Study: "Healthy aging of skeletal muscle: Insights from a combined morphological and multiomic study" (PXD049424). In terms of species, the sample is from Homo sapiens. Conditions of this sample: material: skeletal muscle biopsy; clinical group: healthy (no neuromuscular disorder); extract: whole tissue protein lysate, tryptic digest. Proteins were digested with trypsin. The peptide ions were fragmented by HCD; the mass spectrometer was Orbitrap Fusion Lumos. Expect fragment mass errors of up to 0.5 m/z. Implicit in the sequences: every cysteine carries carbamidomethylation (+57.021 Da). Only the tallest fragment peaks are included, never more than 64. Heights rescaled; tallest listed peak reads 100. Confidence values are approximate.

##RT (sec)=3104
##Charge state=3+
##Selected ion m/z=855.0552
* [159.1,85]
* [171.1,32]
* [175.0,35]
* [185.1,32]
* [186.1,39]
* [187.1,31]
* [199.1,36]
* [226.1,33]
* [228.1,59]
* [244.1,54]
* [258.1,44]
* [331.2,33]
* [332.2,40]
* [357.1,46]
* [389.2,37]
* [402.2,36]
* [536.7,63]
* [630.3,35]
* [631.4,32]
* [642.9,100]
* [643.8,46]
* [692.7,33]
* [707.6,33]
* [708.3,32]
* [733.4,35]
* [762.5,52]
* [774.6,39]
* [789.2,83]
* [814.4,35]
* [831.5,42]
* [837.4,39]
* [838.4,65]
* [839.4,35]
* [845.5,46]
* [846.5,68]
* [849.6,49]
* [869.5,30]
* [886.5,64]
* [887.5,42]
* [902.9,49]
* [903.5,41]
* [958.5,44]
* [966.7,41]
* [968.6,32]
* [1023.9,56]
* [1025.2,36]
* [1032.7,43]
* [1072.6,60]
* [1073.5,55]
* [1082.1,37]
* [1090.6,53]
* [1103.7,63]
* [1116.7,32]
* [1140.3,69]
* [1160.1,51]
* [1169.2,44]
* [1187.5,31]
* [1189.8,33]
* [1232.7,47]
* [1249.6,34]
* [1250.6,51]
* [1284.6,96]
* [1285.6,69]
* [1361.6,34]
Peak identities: y_3 +ANK (332.2); y_8 (886.5); y_9 +W (1072.6); y_10 +D (1187.5); y_11 +P (1284.6); y_11(2+) (642.9); y_12(2+) +E (707.6); y_14(2+) +VY (838.4); y_15(2+) +E (902.9); y_17(2+) +LQ (1023.9); y_18(2+) +C (1103.7); b_2 +LN (228.1); b_3 +E (357.1); b_5 +CL (630.3); y_13(2+) or y_7 (789.2); immonium W (159.1); y_8 isotope (887.5); y_11 isotope (1285.6)
Best candidate: LNECLQEVYEPDWPGRDEANK with an M+1 precursor
Confidence in the match: 85%
Other candidates: LNECLQ[+0.9840]EVYEPDWPGRDEANK (prob. 5%)
Explained intensity: 36%
Protein: Myc box-dependent-interacting protein 1 (BIN1, O00499)
Residues whose order the peaks leave open: L1-N2, V8-Y9, P14-E18, A19-K21